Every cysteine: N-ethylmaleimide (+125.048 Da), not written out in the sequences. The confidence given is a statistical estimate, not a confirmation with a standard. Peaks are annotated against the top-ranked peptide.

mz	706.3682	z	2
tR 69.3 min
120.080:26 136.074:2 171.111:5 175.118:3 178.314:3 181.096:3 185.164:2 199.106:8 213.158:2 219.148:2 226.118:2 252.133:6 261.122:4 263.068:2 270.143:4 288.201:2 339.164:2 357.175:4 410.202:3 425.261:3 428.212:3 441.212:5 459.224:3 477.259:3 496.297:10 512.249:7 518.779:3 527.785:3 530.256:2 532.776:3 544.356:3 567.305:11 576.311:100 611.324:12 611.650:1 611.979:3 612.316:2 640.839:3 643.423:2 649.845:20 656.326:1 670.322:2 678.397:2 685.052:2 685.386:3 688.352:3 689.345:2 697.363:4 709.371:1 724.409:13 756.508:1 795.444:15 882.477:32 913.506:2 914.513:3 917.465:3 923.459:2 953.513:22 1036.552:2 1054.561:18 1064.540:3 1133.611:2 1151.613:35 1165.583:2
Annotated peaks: 120.080 Imm-F, 171.111 internal PT-CO, 175.118 y1, 181.096 internal PT-H2O, 199.106 internal PT, 252.133 internal PTA-H2O, 261.122 b2, 270.143 internal PTA, 288.201 y2, 357.175 internal PTAS, 425.261 y3, 428.212 internal PTASA, 441.212 b4-H2O, 459.224 b4, 477.259 y9^2, 496.297 y4, 512.249 b5-H2O, 518.779 y10-H2O^2, 527.785 y10^2, 530.256 b5, 567.305 y11-H2O^2, 576.311 y11^2, 611.324 y5, 640.839 y12-H2O^2, 649.845 y12^2, 670.322 b7-H2O, 697.363 precursor-H2O^2, 724.409 y6, 795.444 y7, 882.477 y8, 953.513 y9, 1036.552 y10-H2O, 1054.561 y10, 1133.611 y11-H2O, 1151.613 y11
Suggested sequence: (+42.01)-AFPTASAIDAHLR - confident
Mass error: -2.6 ppm

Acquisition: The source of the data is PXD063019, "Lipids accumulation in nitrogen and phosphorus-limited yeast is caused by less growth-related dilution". Organisms in this study: Yarrowia lipolytica and Rhodotorula toruloides. Sample details: strain: IFO0880; material: cells; method: label-free data-dependent acquisition, Orbitrap Fusion Lumos. The enzyme used for digestion was trypsin. The method of fragmentation was HCD.